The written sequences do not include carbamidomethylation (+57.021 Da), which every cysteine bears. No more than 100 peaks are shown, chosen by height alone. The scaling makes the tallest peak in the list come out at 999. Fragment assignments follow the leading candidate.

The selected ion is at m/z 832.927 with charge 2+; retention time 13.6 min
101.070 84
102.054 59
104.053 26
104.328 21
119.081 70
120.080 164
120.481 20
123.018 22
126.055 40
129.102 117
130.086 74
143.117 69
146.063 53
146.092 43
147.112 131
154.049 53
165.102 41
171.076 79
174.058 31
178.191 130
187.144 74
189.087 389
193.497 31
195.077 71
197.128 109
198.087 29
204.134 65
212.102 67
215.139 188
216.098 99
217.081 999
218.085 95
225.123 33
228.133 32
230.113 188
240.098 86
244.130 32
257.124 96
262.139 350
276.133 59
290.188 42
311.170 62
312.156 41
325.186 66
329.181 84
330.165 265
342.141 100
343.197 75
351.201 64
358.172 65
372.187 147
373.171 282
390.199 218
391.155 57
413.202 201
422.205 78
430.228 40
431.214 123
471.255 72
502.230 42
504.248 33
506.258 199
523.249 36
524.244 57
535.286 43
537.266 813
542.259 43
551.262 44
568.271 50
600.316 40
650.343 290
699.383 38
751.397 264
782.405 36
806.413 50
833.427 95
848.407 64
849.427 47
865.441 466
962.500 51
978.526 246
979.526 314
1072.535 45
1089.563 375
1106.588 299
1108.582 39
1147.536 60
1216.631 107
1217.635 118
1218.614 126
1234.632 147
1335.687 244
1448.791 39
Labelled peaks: y1 +K = 147.112, y2 +D = 262.139, y3 +Q = 390.199, y4 +F = 537.266, y6 +TL = 751.397, y7 +N = 865.441, y8 +L = 978.526, y9 +Q = 1106.588, y10 +Q = 1234.632, y11 +T = 1335.687, b2 +SE = 217.081, b3 +L = 330.165, b4 +T = 431.214, y1-H2O = 129.102, y1-NH3 = 130.086, y2-H2O = 244.130, y3-H2O = 372.187, y3-NH3 = 373.171, y7-NH3 = 848.407, y9-NH3 = 1089.563, y10-H2O = 1216.631, b3-H2O = 312.156, b4-H2O = 413.202, b7-H2O = 782.405, a2 = 189.087, LT-CO internal = 187.144, LT-H2O internal = 197.128, NT-H2O internal = 198.087, TQ-H2O internal = 212.102, LT internal = 215.139, NT internal = 216.098, LN internal = 228.133, TQ internal = 230.113, QQ internal = 257.124, FQ internal = 276.133, LNT-H2O internal = 311.170, LTQ-H2O internal = 325.186, LNT internal = 329.181, LTQ internal = 343.197, TQQ internal = 358.172, LTQQ internal = 471.255, LFQD internal = 504.248, immonium Q = 101.070, immonium E = 102.054, immonium F = 120.080, b2 13C = 218.085, y10-H2O 13C = 1217.635
Potential peptides:
1. SELTQQLNTLFQDK (99%)
Molecular formula: C72H117N19O26
Intensity explained: 73%
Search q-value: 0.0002
Precursor neutral mass: 1663.839 Da
Order taken from the database: S1-E2, T9-L10

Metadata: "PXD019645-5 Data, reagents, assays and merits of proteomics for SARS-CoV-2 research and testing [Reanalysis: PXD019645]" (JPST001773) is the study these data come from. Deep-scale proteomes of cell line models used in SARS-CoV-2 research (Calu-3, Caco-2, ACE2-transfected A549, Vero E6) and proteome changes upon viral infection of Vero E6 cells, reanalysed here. Proteins were subjected to digestion with trypsin. The experiment used Orbitrap Fusion Lumos as its mass spectrometer.